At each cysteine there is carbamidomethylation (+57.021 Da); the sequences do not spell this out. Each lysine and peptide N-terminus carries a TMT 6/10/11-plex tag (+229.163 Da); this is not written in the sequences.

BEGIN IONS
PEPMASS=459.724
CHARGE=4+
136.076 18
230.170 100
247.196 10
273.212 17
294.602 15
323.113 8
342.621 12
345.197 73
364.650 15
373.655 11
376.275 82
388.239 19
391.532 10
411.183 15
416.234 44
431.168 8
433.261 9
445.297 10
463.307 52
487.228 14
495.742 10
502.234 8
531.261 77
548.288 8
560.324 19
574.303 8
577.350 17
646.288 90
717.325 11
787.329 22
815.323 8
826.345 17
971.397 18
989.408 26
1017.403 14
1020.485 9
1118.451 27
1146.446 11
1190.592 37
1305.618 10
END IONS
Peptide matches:
* DADDAVYELNSK + a calcium ion in place of two protons (+37.947 Da) (site open) [90%]
Source protein: Serine/arginine-rich splicing factor 6 (Srsf6, Q3TWW8) | Protein positions: 47-58 | Species: Mus musculus | Measured neutral mass: 1834.867 Da
Fragment assignments:
ion	m/z
imm(Y)	136.076
cleaved tag	230.170
b1	345.197
y1	376.275
a2	388.239
b2	416.234
y2-H2O	445.297
y2	463.307
y6-NH3++	502.234
b3	531.261
y3-NH3	560.324
y3	577.350
b4	646.288
b5	717.325
y6	1020.485
a8	1118.451
b8	1146.446
y8	1190.592
y9	1305.618

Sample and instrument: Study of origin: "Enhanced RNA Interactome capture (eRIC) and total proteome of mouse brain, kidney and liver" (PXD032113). The biological source of the sample is Mus musculus. Organ cryosections UV-crosslinked (254 nm) or not, lysed, poly(A) RNPs captured on LNA2.T beads and RNase-eluted; SP3 digestion, TMT10plex labelling, high-pH fractionation; nano-LC C18 on Orbitrap Fusion Lumos, positive DDA. The sample was digested using trypsin. Run on Orbitrap Fusion Lumos.